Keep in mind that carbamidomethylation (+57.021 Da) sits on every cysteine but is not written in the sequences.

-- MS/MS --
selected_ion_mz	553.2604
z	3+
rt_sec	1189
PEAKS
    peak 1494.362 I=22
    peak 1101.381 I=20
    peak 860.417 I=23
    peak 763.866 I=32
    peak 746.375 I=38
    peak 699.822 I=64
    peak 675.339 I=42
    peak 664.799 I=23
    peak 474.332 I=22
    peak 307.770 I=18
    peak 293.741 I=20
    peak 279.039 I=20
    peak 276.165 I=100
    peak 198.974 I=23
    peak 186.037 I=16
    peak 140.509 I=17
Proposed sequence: MKAENSHNAGQVDTR (90%)
Mods: none
Formula: C65H108N24O25S
Intensity explained: 60%
Bond coverage: 6 of 14
Protein's organism: Homo sapiens
Interpreted peaks:
y2	276.17
y13++	699.82
y6	675.34
y7	746.38
y14++	763.87
y8	860.42

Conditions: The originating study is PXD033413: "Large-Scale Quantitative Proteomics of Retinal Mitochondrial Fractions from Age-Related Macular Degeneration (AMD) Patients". The sample comes from Homo sapiens. Conditions of this sample: material: retinal pigment epithelium, organelle-enriched fraction; clinical group: no AMD (Minnesota Grading System stage 1). Peptides were produced with trypsin as the protease. Data were collected on Orbitrap Fusion Lumos.